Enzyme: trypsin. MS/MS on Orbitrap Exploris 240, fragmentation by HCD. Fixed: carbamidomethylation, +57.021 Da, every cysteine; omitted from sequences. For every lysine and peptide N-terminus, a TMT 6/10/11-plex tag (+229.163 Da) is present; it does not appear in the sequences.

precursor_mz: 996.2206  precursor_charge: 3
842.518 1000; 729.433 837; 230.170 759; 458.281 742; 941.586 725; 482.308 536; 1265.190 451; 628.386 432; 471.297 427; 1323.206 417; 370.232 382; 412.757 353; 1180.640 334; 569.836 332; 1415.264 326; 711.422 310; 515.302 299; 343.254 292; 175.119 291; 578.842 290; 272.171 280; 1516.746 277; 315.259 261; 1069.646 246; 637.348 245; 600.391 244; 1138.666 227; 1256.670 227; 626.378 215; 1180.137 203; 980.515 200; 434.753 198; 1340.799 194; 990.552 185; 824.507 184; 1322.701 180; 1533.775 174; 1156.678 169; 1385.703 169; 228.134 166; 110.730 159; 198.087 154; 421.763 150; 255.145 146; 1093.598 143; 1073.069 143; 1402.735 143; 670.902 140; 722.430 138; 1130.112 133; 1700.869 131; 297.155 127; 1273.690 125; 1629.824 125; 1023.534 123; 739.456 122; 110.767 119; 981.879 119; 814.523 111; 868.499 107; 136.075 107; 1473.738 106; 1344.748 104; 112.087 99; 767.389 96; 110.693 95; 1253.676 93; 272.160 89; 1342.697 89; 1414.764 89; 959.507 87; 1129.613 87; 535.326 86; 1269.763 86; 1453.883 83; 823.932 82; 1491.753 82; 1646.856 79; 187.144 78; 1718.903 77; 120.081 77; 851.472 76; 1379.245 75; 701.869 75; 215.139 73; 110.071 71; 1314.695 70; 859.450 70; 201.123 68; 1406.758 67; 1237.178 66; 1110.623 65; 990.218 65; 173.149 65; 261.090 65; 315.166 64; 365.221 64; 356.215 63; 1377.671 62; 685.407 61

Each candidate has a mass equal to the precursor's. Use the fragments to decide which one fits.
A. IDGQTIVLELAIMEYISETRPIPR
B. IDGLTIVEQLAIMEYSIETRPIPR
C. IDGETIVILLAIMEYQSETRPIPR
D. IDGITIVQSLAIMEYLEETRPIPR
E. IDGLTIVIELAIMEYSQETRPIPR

Result: D, IDGITIVQSLAIMEYLEETRPIPR.

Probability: 0.99
Peak assignments:
mz,ion
842.518,b(6)
729.433,b(5)
230.170,intact tag
458.281,b(2)
941.586,b(7)
482.308,y(4)
1265.190,y(22) 2+
628.386,b(4)
1323.206,y(23) 2+ iso1
370.232,y(6) 2+
1180.640,y(20) 2+ iso1
711.422,b(5)-H2O
515.302,b(3)
343.254,b(1)
175.119,y(1)
272.171,y(2)
1516.746,y(12)-NH3
315.259,a(1)
1069.646,b(8)
637.348,y(10) 2+
600.391,a(4)
1138.666,b(9)-H2O
1256.670,y(10)-NH3
1180.137,y(20) 2+
980.515,y(8)-NH3
434.753,y(7) 2+
1340.799,b(11)
990.552,precursor-NH3 3+
824.507,b(6)-H2O
1322.701,y(23) 2+
1533.775,y(12)
1156.678,b(9)
1385.703,y(11)-NH3
228.134,internal-VQ
255.145,y(2)-NH3
1093.598,y(9)-NH3
1073.069,y(18) 2+
1402.735,y(11)
722.430,y(6)-NH3
1130.112,y(19) 2+ iso1
1700.869,y(14)-NH3
297.155,internal-VQS-H2O
1273.690,y(10)
1629.824,y(13)-NH3
1023.534,y(17) 2+
739.456,y(6)
814.523,a(6)
868.499,y(7)
136.075,immonium Y
112.087,immonium R-NH3
767.389,y(12) 2+
272.160,internal-GIT
959.507,y(16) 2+
1129.613,y(19) 2+
1269.763,b(10)
1453.883,b(12)
823.932,y(13) 2+
1646.856,y(13)
187.144,internal-IT-CO
851.472,y(7)-NH3
701.869,y(11) 2+
215.139,internal-IT
859.450,y(14) 2+
201.123,internal-SL
1406.758,b(23) 2+
1110.623,y(9)
990.218,precursor-H2O 3+
261.090,internal-ME
315.166,internal-VQS